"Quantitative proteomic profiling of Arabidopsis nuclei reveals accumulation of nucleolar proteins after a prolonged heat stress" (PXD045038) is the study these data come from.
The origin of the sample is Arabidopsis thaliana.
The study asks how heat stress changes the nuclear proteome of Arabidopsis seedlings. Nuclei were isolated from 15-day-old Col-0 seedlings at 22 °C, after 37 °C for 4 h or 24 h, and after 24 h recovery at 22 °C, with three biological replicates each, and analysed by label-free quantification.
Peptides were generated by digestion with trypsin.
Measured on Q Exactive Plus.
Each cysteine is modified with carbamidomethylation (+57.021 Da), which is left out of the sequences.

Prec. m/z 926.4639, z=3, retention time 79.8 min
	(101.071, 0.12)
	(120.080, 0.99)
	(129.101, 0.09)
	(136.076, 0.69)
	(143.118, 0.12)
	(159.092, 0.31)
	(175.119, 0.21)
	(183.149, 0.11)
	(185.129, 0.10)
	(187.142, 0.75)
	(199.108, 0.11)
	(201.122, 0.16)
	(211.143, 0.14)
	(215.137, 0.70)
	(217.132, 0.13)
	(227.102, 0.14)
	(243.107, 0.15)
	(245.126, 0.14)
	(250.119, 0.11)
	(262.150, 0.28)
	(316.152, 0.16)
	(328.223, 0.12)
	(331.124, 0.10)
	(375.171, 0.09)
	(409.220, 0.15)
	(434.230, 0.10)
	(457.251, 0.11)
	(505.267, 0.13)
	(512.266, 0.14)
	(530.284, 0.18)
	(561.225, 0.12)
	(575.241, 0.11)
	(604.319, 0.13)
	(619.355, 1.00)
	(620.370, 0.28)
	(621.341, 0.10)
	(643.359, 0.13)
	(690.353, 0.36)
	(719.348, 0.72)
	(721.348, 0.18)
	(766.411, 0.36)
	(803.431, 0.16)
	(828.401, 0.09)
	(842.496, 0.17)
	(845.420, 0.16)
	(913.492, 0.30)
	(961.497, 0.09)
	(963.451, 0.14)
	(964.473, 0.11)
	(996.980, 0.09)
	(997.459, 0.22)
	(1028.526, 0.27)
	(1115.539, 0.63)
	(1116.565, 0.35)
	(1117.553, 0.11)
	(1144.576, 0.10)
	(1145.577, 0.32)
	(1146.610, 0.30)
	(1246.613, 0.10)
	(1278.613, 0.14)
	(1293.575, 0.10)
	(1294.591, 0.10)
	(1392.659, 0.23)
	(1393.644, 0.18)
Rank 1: TLISDISDIEGIQNYSDFFPLFSR (prob. 99%)
PTMs: none | Molecular formula: C127H189N29O41 | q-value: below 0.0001
Assigned peaks: y(1) 175.119; y(2) 262.150; y(3) 409.220; y(5) 619.355; y(6) 766.411; y(7) 913.492; y(7)^2 457.251; y(8) 1028.526; y(9) 1115.539; y(10) 1278.613; y(11) 1392.659; b(2) 215.137; b(3) 328.223; b(5) 530.284; b(6) 643.359; b(8) 845.420; b(11) 1144.576; y(2)-17 245.126; y(4)-17 505.267; b(5)-18 512.266; a(2) 187.142; internal PL-28 183.149; internal IS 201.122; internal PL 211.143; internal QN 243.107; internal ISD 316.152; immonium Q 101.071; immonium F 120.080; immonium Y 136.076